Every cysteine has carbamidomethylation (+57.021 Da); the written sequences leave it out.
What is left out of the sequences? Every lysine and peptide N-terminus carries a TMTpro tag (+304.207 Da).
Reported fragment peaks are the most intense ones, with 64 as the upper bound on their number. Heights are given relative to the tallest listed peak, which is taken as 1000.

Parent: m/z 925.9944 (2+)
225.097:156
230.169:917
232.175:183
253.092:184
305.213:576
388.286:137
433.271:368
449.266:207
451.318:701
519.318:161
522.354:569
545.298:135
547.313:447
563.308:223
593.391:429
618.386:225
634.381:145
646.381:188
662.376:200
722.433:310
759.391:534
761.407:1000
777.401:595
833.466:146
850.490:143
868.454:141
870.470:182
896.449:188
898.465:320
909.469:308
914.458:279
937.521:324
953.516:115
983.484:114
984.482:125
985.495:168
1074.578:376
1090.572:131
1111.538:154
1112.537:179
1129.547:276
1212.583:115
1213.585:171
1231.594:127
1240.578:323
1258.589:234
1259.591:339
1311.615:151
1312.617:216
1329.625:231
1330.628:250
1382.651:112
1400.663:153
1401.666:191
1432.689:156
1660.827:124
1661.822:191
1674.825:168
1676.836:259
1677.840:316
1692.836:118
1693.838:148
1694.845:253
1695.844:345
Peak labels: 451.318 = y1; 522.354 = y2; 593.391 = y3; 722.433 = y4; 850.490 = y5; 937.521 = y6; 1090.572 = y7; 433.271 = b1; 547.313 = b2; 646.381 = b3; 761.407 = b4; 914.458 = b5; 1129.547 = b7; 1258.589 = b8; 1329.625 = b9; 1400.663 = b10; 833.466 = y5-17; 896.449 = b5-18; 983.484 = b6-18; 1111.538 = b7-18; 1240.578 = b8-18; 1311.615 = b9-18; 1382.651 = b10-18; 519.318 = a2; 618.386 = a3; 305.213 = whole tag; 984.482 = b6-18 M+1; 1112.537 = b7-18 M+1; 1259.591 = b8 M+1; 1312.617 = b9-18 M+1; 1330.628 = b9 M+1; 1401.666 = b10 M+1
Assignment: QNVDH(ox)SQEAAK
Confidence: 0.65
Also possible: nothing close
Observed mass: 1849.974 Da

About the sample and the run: The sample is from Homo sapiens. Conditions of this sample: strain: IMR-90; material: lung fibroblast culture supernatant (secretome); method: TMT multiplexed, Orbitrap Fusion Lumos; extract: tryptic peptides. Proteolysis was carried out with trypsin.